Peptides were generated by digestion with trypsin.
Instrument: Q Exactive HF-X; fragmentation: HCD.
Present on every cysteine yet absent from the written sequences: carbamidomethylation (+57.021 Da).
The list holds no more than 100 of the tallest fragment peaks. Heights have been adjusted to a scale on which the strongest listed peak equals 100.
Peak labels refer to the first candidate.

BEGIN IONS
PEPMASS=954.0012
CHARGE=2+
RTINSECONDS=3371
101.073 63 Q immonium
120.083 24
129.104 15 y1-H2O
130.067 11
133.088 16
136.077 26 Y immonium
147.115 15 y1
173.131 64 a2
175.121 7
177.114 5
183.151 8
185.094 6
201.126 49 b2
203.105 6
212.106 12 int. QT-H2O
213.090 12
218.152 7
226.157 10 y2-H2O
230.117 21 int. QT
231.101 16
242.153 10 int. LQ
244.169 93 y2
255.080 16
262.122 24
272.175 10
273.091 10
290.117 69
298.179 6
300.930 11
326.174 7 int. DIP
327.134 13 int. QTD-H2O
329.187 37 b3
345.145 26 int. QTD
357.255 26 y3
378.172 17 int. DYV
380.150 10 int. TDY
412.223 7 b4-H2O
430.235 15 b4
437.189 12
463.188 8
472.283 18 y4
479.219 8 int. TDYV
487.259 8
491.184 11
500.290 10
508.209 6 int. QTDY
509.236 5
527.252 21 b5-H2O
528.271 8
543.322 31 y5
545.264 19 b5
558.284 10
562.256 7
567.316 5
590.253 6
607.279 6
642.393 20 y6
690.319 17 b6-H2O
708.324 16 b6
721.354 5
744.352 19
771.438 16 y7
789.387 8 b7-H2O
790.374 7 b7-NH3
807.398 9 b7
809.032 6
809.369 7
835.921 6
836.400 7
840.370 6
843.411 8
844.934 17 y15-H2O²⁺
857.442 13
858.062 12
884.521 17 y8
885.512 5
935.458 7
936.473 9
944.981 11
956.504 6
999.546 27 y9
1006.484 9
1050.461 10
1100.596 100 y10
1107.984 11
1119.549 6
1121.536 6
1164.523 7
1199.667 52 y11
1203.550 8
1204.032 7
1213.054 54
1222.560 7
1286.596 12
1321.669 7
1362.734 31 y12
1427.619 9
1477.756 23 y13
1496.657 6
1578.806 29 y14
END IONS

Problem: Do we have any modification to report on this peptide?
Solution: No modification to report.

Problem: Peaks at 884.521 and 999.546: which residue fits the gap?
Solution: Gap of 115.025 observed, consistent with residue mass 115.027 for aspartate (D).

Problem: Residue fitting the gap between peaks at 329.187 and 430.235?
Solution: The gap equals 101.048 and corresponds to threonine (T), which has a residue mass of 101.048.

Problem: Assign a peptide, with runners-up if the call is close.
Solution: SLQTDYVTDLEVADIPK
How sure: 99%